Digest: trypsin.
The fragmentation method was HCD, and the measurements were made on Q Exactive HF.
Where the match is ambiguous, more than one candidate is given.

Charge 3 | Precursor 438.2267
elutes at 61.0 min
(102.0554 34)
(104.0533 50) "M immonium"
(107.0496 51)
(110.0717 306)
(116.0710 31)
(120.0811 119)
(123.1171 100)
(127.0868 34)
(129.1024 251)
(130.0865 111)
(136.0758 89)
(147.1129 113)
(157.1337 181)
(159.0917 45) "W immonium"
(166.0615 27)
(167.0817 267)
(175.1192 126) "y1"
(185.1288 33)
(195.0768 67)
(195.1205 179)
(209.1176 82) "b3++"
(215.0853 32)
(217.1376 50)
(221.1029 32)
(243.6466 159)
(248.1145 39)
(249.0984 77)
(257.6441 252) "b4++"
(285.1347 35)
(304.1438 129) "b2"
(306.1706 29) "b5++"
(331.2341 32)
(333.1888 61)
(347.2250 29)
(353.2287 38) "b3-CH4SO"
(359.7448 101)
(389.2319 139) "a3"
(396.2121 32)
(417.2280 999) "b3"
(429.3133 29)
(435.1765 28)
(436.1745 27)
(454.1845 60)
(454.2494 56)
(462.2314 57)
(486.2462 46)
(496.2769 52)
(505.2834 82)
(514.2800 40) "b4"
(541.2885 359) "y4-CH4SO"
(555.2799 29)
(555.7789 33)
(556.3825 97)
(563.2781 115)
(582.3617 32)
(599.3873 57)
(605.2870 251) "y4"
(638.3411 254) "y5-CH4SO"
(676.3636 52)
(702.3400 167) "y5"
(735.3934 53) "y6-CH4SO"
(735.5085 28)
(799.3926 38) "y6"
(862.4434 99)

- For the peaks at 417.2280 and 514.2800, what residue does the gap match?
  Gap: 97.0520 | Match: proline (P) | Residue mass: 97.0528

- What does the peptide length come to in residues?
  The peptide is 10 residues long.

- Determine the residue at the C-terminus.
  R, arginine.

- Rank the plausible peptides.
  RM[+15.9949]LPPPPM[+15.9949]WR
ID confidence: 0.99
Runners-up: -

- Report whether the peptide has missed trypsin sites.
  1, C-terminal to R1.

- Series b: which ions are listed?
  b2, b3, b4 and b5.

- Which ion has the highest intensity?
  The peak at m/z 417.2280 comes from b3, that is, the first 3 residues (RML), charge 1+.

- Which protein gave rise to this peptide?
  RNA-binding protein with serine-rich domain 1 (RNPS1, Q15287), residues 255 to 264.